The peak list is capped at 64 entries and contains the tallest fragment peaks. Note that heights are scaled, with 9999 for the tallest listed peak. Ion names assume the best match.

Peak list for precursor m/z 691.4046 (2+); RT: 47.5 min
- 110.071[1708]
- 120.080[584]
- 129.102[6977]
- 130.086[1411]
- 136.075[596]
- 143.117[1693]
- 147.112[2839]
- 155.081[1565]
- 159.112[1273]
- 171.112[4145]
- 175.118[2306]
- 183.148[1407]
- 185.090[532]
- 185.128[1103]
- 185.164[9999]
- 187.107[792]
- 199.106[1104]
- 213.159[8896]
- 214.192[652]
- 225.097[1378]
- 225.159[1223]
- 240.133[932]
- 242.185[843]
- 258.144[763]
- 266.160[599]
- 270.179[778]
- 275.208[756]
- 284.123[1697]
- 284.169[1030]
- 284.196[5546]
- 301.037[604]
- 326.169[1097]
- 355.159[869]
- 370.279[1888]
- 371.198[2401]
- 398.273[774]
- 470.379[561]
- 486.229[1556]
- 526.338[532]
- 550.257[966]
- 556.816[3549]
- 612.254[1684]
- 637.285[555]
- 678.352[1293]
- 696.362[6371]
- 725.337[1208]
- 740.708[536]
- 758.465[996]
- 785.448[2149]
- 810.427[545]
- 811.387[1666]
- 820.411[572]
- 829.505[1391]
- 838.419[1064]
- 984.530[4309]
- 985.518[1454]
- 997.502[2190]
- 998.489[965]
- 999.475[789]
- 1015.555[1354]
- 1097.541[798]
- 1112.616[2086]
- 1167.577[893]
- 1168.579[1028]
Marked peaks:
* 147.112 = y1
* 275.208 = y2
* 758.465 = y7
* 829.505 = y8
* 1015.555 = y10
* 1112.616 = y11
* 556.816 = y11²⁺
* 171.112 = b2
* 270.179 = b3
* 129.102 = y1-H2O
* 130.086 = y1-NH3
* 370.279 = y3-H2O
* 143.117 = a2
* 242.185 = a3
Hits:
1) IGVPGEAGAELLKK (0.90)
Molecular formula: C62H108N16O19; Calculated mass: 1380.7977 Da; Error: -2.2 ppm; Explained intensity: 27%; Bond coverage: 7 of 13; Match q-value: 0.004; From protein: RNA polymerase sigma factor SigA (rpoD, A0A0K2G9K6); Position in protein: 285-298; Organism: Nitrospira moscoviensis; Observed mass: 1380.795 Da; Order taken from the database: I1-G2, G5-E6, G8-L12
Likely interfering peptide: VIAVSVDPLDSHK (2+), giving b2 213.159, y2 284.169, b3 284.196, y3 371.198, y4 486.229, y6 696.362, y7 811.387

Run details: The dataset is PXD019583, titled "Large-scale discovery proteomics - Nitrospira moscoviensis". This sample is of Nitrospira moscoviensis origin. Protein digestion was performed with trypsin. The experiment used Q Exactive as its mass spectrometer.